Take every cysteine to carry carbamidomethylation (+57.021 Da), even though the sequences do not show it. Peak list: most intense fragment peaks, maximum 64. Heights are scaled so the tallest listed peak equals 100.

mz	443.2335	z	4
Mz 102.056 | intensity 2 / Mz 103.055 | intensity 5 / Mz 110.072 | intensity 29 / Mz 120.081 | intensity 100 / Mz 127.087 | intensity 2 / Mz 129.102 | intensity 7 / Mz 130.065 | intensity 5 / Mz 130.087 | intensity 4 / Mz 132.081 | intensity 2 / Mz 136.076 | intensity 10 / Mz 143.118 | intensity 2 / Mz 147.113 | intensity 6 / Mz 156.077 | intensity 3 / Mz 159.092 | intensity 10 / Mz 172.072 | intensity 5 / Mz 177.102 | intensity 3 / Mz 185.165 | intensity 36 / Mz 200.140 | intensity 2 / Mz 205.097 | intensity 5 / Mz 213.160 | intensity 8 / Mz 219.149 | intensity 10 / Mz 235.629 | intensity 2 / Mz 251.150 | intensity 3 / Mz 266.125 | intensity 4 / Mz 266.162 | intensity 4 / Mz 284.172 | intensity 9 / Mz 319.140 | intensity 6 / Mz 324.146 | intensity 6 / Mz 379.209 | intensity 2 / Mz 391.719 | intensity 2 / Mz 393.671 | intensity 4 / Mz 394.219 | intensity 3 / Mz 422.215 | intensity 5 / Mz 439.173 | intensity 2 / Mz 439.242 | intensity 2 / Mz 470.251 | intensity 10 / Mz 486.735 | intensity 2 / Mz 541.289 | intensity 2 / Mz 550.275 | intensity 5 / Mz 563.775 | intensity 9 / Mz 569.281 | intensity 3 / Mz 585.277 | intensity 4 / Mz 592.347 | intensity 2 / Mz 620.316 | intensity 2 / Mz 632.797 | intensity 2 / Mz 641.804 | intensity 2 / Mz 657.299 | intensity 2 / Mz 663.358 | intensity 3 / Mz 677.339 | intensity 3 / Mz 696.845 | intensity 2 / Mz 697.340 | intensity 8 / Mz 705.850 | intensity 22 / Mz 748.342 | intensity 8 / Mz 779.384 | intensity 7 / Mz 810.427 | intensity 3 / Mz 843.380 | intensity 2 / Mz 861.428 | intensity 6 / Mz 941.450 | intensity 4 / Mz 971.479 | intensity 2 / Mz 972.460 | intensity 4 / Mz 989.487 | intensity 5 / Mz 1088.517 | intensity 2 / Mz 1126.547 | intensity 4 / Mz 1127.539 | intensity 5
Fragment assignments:
y1+: 147.113
y2+: 284.172
y3+: 470.251
y3++: 235.629
y4+: 585.277
y5+: 748.342
y6+: 861.428
y7+: 989.487
y8+: 1126.547
y8++: 563.775
y9++: 620.316
y10++: 677.339
y11++: 705.850
y12++: 779.384
b2+: 213.160
y1-H2O+: 129.102
y1-NH3+: 130.087
y2-H2O+: 266.162
y6-H2O++: 422.215
y7-H2O+: 971.479
y7-NH3+: 972.460
y7-NH3++: 486.735
y11-H2O++: 696.845
y11-NH3++: 697.340
a2+: 185.165
internal-GN: 172.072
internal-FG-CO: 177.102
internal-FG: 205.097
internal-IH: 251.150
internal-HQ: 266.125
internal-FGN: 319.140
internal-WH: 324.146
internal-IHQ: 379.209
internal-DWH: 439.173
Imm-H: 110.072
Imm-F: 120.081
Imm-Y: 136.076
Imm-W: 159.092
Best match: IVFGNIHQIYDWHK
How sure: 0.99
Close rivals: none close
Mods: none; Calculated mass: 1768.9049 Da; Bond coverage: 12 of 13; Protein: Kalirin (KALRN, O60229); Protein positions: 1974-1987; Organism: Homo sapiens; Precursor neutral mass: 1768.905 Da

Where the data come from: The sample derives from Homo sapiens. Sample conditions: material: saliva; clinical group: healthy; fraction: 4. Protein digestion was performed with trypsin. Precursor fragmentation: HCD.